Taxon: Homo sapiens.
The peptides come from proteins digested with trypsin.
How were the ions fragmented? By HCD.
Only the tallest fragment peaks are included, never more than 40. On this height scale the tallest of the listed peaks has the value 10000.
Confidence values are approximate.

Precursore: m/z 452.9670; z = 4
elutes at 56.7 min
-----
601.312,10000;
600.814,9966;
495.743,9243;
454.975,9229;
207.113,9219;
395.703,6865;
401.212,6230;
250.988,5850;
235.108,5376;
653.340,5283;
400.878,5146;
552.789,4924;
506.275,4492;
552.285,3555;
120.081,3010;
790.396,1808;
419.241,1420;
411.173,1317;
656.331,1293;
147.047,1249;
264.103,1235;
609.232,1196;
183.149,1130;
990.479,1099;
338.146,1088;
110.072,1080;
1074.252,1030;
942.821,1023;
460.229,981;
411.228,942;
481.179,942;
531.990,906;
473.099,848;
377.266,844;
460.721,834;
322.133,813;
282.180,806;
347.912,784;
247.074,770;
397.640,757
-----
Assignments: y3+ +PFR at 419.241, y4+ +S at 506.275, y5+ +F at 653.340, y6+ +H at 790.396, y6++ at 395.703, y7++ +E at 460.229, y8+ +A at 990.479, y8++ at 495.743, y9++ +L at 552.285, y10++ +P at 600.814, y10+++ at 400.878, b2+ +SF at 235.108, b4+ +MD at 481.179, b5+ +Q at 609.232, y11-NH3++ at 656.331, a2+ at 207.113, internal MD at 247.074, internal PLA at 282.180, internal AEH at 338.146, H immonium at 110.072, F immonium at 120.081, y10+++ isotope at 401.212, y10++ isotope at 601.312
Top candidate: SFMDQPLAEHFSPFR (high, 99%)
Mods: none; Molecular formula: C83H117N21O23S; Calculated monoisotopic mass: 1807.8352 Da; Precursor error: +2.0 ppm; Bonds covered: 10 of 14; Organism: Homo sapiens